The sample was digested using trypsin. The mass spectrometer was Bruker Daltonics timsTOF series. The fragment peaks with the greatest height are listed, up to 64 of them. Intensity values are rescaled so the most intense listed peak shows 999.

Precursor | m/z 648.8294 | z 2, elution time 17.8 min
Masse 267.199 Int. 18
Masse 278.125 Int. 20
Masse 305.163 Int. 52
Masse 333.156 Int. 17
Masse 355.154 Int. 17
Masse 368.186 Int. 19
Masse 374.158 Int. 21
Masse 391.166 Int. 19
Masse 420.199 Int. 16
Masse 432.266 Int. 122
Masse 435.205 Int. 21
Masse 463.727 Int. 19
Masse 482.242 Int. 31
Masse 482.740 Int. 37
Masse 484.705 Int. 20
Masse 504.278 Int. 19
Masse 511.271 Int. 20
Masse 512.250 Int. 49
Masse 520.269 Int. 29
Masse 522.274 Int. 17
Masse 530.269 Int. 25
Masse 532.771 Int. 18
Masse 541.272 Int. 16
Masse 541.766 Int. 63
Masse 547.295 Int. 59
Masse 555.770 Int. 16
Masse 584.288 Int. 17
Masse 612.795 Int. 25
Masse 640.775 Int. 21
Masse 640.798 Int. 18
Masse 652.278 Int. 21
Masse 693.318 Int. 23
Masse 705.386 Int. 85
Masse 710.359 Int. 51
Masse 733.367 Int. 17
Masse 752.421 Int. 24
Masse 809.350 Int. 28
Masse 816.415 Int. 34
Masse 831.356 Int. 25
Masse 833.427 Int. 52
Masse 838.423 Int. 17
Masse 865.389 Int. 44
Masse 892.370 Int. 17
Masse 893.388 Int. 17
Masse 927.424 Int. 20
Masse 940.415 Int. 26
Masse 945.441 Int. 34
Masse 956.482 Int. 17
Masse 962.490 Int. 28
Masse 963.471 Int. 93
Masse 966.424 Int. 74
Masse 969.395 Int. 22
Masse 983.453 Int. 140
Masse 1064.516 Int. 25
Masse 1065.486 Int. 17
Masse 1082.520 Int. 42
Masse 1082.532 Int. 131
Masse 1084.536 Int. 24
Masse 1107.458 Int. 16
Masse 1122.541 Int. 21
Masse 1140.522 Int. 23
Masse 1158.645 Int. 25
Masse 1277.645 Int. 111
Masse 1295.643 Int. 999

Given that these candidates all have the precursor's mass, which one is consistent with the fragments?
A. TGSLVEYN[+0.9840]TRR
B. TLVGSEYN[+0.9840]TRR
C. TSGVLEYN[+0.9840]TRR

The answer is B.

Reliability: 99%
Ions assigned: 432.266: y3 | 547.295: y4 | 710.359: y5 | 420.199: y6^2 | 463.727: y7^2 | 983.453: y8 | 1082.520: y9 | 541.766: y9^2 | 865.389: b8 | 1122.541: b10 | 530.269: y4-17 | 1064.516: y9-18 | 1065.486: y9-17